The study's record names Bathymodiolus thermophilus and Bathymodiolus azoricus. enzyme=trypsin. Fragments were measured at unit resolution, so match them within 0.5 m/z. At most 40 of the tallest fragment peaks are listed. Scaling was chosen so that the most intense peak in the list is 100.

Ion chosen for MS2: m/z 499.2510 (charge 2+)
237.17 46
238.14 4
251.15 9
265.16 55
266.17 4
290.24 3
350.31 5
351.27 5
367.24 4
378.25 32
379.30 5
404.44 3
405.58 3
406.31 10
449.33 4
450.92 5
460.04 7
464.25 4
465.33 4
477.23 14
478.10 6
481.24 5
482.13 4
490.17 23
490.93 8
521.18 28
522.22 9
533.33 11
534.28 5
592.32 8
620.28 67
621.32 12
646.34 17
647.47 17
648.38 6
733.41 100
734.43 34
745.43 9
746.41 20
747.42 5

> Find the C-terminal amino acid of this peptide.
Arginine, R.

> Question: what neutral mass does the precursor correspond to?
In daltons, 996.487, from (m/z − 1.00728) × 2.

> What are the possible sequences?
TYIVDSGSR
Confidence: 98%

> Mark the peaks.
237.17: a2; 265.16: b2; 350.31: a3; 367.24: y7++; 378.25: b3; 379.30: b3 13C; 406.31: y4; 477.23: b4; 478.10: b4 13C; 490.17: precursor-H2O++; 521.18: y5; 522.22: y5 13C; 592.32: b5; 620.28: y6; 621.32: y6 13C; 733.41: y7; 734.43: y7 13C

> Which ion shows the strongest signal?
The signal at m/z 733.41 is annotated y7: the last 7 residues (IVDSGSR), charge 1+.

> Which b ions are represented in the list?
b2, b3, b4 and b5.

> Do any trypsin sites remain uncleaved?
None.

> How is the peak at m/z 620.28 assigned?
m/z 620.28: y6, the last 6 residues (VDSGSR), charge 1+.